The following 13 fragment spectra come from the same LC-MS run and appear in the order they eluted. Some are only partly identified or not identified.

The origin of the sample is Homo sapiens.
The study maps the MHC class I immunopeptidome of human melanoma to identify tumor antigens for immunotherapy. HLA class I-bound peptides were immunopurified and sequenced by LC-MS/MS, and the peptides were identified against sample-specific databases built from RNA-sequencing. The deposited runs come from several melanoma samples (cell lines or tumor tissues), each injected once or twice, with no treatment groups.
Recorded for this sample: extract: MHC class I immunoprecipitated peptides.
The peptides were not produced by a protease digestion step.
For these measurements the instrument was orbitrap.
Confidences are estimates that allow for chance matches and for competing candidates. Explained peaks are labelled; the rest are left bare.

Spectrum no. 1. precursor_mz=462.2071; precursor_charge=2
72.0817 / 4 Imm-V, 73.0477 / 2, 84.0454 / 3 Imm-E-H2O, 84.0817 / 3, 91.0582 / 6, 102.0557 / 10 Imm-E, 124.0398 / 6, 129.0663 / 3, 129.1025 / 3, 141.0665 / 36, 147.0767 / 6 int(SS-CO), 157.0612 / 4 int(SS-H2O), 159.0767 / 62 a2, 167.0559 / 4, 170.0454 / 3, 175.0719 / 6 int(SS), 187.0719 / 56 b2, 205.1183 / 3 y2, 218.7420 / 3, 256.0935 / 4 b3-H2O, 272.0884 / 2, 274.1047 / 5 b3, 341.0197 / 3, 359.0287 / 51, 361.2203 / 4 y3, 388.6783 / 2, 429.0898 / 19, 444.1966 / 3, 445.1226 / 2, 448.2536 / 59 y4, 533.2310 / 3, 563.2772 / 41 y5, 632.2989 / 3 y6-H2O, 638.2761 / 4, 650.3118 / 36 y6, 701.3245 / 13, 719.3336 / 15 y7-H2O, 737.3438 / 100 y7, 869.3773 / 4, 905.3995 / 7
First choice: GESSDSRSV
Reliability: 0.99
Lower-ranked matches: nothing close
Calculated monoisotopic mass: 922.3992 Da; Share of listed intensity explained: 70%; Backbone bonds with an ion: 6 of 8; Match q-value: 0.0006

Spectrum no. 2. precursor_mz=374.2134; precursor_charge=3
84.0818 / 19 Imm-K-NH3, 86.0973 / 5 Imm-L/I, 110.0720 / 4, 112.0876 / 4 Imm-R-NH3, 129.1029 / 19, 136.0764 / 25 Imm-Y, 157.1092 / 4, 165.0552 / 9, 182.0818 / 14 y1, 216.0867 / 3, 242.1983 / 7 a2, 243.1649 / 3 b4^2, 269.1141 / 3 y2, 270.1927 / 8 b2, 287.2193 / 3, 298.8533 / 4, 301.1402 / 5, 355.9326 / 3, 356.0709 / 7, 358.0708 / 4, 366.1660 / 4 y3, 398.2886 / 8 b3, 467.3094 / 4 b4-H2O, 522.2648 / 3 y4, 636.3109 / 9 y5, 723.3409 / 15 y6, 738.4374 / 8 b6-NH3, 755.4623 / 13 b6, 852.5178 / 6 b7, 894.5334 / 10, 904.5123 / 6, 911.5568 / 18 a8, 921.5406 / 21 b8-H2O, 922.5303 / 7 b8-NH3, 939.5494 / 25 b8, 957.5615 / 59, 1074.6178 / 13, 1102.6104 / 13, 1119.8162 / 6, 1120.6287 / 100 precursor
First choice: RLKSNRPSY
Reliability: 0.99
Lower-ranked matches: nothing close
Calculated monoisotopic mass: 1119.6149 Da; Share of listed intensity explained: 65%; Backbone bonds with an ion: 7 of 8; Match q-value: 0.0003

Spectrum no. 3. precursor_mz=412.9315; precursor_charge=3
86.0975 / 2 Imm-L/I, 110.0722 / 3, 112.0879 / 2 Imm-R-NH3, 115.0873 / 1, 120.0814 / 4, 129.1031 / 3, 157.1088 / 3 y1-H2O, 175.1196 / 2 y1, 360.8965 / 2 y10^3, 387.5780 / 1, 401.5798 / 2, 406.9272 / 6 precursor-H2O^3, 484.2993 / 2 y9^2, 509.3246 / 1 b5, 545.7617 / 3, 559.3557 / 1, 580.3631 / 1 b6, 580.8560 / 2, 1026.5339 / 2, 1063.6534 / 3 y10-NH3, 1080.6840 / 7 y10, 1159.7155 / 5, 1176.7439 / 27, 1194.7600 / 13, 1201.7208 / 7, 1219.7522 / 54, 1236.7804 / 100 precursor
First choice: RLAPAAARRVR
Reliability: 0.90
Lower-ranked matches: nothing close
Calculated monoisotopic mass: 1235.7687 Da; Share of listed intensity explained: 50%; Backbone bonds with an ion: 5 of 10; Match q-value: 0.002

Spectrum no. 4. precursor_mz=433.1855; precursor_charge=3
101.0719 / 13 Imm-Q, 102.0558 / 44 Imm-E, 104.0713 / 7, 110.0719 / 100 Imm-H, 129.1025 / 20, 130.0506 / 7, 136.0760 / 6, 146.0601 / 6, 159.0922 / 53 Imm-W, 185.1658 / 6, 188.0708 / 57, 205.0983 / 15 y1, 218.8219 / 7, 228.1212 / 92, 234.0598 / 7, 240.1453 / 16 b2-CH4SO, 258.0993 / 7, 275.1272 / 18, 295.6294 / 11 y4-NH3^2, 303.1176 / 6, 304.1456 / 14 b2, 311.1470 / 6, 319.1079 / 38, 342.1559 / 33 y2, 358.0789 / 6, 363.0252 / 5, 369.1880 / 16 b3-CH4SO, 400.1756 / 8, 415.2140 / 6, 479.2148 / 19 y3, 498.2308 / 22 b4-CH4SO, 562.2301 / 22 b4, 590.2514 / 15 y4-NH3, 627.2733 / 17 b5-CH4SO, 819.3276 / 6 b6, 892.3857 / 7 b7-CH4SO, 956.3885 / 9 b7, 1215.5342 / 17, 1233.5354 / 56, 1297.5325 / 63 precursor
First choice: RM(+15.99)EEEQHHW
Reliability: 0.99
Lower-ranked matches: nothing close
Calculated monoisotopic mass: 1296.5306 Da; Share of listed intensity explained: 56%; Backbone bonds with an ion: 5 of 8; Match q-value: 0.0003

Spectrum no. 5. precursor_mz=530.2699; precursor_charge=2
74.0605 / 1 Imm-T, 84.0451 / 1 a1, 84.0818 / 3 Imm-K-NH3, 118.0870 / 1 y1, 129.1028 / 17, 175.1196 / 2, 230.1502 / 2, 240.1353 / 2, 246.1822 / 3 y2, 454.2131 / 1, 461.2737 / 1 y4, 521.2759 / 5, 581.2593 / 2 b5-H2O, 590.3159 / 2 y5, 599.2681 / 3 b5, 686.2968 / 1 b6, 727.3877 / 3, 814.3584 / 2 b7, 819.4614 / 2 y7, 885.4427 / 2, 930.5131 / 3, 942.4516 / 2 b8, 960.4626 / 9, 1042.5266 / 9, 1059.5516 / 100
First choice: (-17.03)-QETKESQKV
Reliability: 0.90
Lower-ranked matches: nothing close
Calculated monoisotopic mass: 1058.5244 Da; Share of listed intensity explained: 14%; Backbone bonds with an ion: 6 of 8; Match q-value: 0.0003

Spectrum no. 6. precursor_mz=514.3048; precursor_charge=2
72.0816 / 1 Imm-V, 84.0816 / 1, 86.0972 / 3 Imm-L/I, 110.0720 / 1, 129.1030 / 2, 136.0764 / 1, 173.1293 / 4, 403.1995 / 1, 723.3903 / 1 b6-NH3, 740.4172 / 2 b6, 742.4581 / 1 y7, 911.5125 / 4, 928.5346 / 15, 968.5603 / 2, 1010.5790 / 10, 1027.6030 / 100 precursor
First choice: REAVQRLGV
Reliability: 0.90
Lower-ranked matches: nothing close
Calculated monoisotopic mass: 1026.5934 Da; Share of listed intensity explained: 72%; Backbone bonds with an ion: 2 of 8; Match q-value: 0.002

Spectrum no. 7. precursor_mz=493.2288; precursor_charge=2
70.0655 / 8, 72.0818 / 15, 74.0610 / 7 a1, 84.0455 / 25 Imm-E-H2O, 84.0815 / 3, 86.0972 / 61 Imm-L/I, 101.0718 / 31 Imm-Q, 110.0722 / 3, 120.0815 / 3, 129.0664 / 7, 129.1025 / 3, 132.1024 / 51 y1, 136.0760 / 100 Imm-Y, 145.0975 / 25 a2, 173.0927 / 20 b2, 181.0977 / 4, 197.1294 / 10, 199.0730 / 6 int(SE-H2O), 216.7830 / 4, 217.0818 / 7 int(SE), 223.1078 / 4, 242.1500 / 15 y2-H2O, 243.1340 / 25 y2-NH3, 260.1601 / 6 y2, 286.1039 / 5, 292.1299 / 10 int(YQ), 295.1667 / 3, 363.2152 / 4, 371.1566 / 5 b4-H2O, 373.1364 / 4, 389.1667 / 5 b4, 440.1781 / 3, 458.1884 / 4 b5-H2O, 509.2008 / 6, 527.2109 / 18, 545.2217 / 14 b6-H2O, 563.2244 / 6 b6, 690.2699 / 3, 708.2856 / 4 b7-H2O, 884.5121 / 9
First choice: TASESSYQL
Reliability: 0.99
Lower-ranked matches: nothing close
Calculated monoisotopic mass: 984.4400 Da; Share of listed intensity explained: 78%; Backbone bonds with an ion: 5 of 8; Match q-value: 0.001

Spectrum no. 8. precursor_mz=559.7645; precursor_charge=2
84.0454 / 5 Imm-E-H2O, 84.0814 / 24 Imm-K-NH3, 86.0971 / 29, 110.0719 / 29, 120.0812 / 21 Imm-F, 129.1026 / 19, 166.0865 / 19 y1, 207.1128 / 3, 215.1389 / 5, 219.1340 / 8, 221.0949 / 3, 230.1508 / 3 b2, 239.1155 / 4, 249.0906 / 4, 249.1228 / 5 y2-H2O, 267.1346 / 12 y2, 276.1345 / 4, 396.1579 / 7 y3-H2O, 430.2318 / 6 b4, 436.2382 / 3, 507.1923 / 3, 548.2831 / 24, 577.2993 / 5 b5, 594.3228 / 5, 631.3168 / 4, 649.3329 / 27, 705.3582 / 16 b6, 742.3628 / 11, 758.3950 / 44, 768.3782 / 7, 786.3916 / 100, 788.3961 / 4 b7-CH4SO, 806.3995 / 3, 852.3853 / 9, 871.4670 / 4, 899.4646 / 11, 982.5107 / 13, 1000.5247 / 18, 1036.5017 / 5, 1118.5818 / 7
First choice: KTAEFQM(+15.99)TF
Reliability: 0.99
Lower-ranked matches: nothing close
Calculated monoisotopic mass: 1117.5114 Da; Share of listed intensity explained: 24%; Backbone bonds with an ion: 6 of 8; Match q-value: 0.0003

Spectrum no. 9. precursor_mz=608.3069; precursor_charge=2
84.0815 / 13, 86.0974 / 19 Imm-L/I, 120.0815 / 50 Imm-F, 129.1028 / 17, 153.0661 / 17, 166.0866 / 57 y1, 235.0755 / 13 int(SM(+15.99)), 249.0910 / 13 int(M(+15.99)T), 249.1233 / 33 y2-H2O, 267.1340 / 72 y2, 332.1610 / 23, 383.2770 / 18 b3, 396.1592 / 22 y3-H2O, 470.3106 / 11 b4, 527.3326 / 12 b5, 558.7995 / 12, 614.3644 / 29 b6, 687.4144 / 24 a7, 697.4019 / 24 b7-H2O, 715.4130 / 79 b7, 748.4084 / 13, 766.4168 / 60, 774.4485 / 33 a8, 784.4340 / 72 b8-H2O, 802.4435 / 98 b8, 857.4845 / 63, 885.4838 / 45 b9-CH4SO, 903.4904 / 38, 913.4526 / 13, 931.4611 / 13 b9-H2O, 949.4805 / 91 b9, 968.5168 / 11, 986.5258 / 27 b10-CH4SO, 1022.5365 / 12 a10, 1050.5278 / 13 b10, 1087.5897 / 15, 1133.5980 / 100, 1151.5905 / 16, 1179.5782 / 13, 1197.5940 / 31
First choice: RLLSGSTSM(+15.99)TF
Reliability: 0.99
Lower-ranked matches: nothing close
Calculated monoisotopic mass: 1214.5965 Da; Share of listed intensity explained: 66%; Backbone bonds with an ion: 8 of 10; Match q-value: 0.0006

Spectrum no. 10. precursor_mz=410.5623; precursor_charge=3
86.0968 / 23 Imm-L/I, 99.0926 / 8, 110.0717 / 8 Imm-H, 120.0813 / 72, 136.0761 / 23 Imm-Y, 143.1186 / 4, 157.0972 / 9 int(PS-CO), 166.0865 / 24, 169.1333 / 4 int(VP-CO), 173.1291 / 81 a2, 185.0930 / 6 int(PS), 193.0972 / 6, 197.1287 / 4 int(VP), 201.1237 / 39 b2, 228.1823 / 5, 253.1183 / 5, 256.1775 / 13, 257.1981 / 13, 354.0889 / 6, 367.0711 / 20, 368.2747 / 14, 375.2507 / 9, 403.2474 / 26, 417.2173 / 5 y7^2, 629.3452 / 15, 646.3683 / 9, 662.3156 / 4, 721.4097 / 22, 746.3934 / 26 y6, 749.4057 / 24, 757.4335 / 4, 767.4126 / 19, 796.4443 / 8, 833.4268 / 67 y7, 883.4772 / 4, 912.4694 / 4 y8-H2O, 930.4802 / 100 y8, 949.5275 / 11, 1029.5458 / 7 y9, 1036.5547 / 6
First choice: SLVPSSARLHY
Reliability: 0.90
Lower-ranked matches: nothing close
Calculated monoisotopic mass: 1228.6564 Da; Share of listed intensity explained: 54%; Backbone bonds with an ion: 4 of 10; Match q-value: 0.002

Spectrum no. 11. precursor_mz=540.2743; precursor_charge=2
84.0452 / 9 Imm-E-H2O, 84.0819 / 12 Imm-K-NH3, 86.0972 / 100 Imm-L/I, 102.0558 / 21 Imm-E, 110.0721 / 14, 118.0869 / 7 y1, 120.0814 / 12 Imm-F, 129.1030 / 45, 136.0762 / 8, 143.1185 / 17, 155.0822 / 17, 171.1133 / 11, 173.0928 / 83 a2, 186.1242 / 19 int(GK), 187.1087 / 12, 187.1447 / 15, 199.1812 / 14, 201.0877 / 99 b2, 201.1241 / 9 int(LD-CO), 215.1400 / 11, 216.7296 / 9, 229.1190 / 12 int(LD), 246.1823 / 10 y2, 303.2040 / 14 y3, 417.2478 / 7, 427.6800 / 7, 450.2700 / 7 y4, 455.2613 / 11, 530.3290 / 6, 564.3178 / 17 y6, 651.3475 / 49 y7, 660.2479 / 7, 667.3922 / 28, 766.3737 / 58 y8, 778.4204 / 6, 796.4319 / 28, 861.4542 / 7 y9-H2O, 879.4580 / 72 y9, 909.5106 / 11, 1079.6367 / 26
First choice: AELDSGGFGKV
Reliability: 0.99
Lower-ranked matches: nothing close
Calculated monoisotopic mass: 1078.5295 Da; Share of listed intensity explained: 67%; Backbone bonds with an ion: 8 of 10; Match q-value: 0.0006
Probably co-isolated: AVIEHLERL (2+), giving b2 at 171.1133, y3 at 417.2478, y4 at 530.3290, y5 at 667.3922, y6 at 796.4319

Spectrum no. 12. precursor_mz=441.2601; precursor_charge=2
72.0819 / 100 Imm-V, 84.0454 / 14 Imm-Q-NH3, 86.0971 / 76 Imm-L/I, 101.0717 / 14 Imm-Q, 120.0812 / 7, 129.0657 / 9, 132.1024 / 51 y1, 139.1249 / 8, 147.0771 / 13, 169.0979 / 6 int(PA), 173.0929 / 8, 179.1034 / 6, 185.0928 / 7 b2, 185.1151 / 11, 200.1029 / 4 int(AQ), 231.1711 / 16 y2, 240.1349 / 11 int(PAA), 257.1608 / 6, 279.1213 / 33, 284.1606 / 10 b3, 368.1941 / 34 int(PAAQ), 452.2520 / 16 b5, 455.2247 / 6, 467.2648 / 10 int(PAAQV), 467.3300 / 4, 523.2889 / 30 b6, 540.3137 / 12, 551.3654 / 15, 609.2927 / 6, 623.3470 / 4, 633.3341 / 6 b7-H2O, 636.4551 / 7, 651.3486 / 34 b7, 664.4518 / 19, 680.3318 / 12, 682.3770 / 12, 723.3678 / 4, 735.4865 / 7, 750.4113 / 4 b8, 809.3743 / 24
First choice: SPVPAAQVL
Reliability: 0.99
Lower-ranked matches: nothing close
Calculated monoisotopic mass: 880.5018 Da; Share of listed intensity explained: 66%; Backbone bonds with an ion: 6 of 8; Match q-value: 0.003

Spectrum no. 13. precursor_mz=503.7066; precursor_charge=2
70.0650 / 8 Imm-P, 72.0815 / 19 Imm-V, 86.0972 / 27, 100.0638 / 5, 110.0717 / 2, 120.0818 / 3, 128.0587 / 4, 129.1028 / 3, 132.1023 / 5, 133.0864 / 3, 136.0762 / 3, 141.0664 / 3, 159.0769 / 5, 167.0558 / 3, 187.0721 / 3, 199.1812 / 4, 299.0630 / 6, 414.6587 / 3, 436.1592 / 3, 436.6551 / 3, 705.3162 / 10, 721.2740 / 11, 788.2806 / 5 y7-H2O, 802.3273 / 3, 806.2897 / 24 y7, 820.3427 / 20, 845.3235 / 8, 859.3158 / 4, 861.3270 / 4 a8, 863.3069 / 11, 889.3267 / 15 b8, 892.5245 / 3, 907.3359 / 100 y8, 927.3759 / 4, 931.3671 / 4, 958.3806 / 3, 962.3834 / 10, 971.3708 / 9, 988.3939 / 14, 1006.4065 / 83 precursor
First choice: VTECDEDPV
Reliability: 0.45
Lower-ranked matches: nothing close